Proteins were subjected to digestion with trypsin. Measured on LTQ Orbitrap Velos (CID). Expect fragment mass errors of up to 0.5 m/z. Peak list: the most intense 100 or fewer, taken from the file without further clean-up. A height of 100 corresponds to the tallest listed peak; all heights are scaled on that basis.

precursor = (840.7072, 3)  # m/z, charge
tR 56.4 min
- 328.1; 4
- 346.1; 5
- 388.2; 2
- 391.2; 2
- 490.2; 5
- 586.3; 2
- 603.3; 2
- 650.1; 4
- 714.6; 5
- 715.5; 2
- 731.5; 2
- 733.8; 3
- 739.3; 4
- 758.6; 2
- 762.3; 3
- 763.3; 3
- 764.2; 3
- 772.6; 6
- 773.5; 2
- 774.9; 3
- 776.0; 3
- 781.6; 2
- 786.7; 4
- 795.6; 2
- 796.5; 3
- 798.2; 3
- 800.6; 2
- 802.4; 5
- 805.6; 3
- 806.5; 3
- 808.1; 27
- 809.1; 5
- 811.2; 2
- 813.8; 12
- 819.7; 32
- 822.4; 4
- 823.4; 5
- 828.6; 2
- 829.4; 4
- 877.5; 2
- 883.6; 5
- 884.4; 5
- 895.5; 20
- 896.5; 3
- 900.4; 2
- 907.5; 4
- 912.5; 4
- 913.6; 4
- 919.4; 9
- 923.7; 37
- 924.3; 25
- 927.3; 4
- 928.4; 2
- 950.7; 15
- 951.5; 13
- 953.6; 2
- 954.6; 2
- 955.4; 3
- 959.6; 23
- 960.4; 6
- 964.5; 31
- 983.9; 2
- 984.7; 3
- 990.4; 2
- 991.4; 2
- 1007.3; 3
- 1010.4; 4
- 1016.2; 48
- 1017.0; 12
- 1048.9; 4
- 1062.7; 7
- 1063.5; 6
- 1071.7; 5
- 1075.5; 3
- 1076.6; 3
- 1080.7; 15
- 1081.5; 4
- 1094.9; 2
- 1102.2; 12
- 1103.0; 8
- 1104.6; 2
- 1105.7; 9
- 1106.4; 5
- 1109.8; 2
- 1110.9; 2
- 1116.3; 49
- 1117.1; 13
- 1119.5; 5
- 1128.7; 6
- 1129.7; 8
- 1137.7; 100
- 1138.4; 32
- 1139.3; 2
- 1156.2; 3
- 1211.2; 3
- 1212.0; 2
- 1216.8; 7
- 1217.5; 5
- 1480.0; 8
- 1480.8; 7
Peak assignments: 388.2 [y3 +QLK], 912.5 [y7], 1075.5 [y8 +Y], 959.6 [y15²⁺], 1016.2 [y16²⁺ +L], 1080.7 [y17²⁺ +E], 1137.7 [y18²⁺ +N], 808.1 [y19³⁺ +M[+15.9949]], 490.2 [b4], 603.3 [b5 +L], 586.3 [b5-NH3], 895.5 [y14²⁺ or y7-NH3], 950.7 [y15-H2O²⁺ or b15-H2O²⁺]
Top candidate: VM[+15.9949]NELQDMDESHYYM[+15.9949]ITQLK
Est. probability: 0.95
Modifications: oxidation on M2 and oxidation on M15 | Molecular formula: C107H166N26O38S3 | Matched intensity: 32% | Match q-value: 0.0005 | Precursor neutral mass: 2519.100 Da | Residues whose order the peaks leave open: Q6-H12, Y14-T17, Q18-K20